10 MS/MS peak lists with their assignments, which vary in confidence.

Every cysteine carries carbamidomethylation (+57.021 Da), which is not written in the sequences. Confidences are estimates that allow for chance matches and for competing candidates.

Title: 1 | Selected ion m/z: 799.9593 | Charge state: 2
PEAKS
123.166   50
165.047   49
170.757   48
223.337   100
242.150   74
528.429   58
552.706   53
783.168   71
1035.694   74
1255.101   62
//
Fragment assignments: no assignments
Ranked matches: unknown

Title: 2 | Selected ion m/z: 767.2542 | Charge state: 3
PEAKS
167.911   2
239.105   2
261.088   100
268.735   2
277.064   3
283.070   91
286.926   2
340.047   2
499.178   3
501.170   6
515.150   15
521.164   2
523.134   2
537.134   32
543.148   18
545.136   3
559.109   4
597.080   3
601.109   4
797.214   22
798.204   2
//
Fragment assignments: no assignments
Ranked matches: unknown

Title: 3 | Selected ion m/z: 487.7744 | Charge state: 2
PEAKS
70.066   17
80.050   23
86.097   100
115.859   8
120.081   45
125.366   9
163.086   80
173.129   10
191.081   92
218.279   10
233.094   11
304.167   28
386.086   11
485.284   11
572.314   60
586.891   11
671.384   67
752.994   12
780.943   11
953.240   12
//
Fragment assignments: no assignments
Ranked matches: unassigned

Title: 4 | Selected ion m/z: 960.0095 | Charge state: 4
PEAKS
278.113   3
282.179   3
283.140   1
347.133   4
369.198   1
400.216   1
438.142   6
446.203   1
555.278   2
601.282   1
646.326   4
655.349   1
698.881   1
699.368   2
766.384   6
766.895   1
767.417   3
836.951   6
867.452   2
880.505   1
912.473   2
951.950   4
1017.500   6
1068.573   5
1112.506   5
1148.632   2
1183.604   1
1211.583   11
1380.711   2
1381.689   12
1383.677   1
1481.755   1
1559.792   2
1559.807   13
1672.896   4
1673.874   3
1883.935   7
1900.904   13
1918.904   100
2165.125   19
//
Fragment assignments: no assignments
Ranked matches: no confident match

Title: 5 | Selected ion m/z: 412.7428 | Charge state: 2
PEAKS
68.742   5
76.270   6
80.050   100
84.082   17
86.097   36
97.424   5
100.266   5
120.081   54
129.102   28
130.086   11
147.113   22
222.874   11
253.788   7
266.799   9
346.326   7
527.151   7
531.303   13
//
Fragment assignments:
147.113  y1 +K
531.303  b5
129.102  y1-H2O
130.086  y1-NH3
84.082  imm K-NH3
86.097  imm L/I
120.081  imm F
Ranked matches:
1) RGLGFFK | leaning

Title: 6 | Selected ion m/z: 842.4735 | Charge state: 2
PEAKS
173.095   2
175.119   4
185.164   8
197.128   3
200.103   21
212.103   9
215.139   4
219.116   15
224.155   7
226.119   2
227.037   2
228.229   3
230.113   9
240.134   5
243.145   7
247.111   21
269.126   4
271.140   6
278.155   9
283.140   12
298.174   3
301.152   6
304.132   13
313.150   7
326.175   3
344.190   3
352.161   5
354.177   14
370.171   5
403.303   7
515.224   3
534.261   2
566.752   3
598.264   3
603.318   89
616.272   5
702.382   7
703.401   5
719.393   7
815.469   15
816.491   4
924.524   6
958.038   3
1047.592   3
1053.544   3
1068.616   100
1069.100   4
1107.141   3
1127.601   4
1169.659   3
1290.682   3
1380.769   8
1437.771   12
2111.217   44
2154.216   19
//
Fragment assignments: no assignments
Ranked matches: not identified

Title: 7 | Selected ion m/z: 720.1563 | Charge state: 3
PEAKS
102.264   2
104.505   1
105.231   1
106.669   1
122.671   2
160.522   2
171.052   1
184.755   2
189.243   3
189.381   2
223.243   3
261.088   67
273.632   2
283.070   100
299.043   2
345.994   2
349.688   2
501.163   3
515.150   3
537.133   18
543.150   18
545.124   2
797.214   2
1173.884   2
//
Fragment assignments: no assignments
Ranked matches: no peptide assigned

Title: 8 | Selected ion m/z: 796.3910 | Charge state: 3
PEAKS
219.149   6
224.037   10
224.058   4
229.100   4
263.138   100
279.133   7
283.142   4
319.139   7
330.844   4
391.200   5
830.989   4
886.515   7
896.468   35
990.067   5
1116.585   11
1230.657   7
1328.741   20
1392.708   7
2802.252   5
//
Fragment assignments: no assignments
Ranked matches: not identified

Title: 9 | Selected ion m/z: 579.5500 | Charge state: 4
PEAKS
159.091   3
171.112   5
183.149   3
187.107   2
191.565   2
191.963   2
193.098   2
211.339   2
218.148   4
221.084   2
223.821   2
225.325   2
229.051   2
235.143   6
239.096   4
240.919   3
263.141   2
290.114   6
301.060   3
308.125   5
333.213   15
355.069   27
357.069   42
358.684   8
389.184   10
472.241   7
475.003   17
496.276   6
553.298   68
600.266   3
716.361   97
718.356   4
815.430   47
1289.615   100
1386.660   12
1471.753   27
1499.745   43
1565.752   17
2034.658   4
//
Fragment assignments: no assignments
Ranked matches: no peptide assigned

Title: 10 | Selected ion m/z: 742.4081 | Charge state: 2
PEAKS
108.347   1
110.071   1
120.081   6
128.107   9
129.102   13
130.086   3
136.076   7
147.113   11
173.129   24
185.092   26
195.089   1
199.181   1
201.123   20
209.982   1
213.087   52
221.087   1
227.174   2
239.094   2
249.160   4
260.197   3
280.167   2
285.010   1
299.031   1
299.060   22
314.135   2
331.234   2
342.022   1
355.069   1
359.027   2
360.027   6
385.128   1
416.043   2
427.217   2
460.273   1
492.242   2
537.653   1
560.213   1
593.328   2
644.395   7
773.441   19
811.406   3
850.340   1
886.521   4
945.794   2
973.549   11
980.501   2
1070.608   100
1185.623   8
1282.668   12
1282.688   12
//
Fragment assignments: no assignments
Ranked matches: unidentified

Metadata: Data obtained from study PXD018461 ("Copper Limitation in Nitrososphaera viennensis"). Species of origin: Nitrososphaera viennensis EN76. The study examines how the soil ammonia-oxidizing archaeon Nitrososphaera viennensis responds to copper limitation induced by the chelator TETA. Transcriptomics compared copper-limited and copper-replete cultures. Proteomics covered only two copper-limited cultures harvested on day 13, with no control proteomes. Digestion protease: trypsin. Which instrument? Q Exactive Plus. Where isotope peaks gave a fragment's charge, it was converted to its singly charged m/z.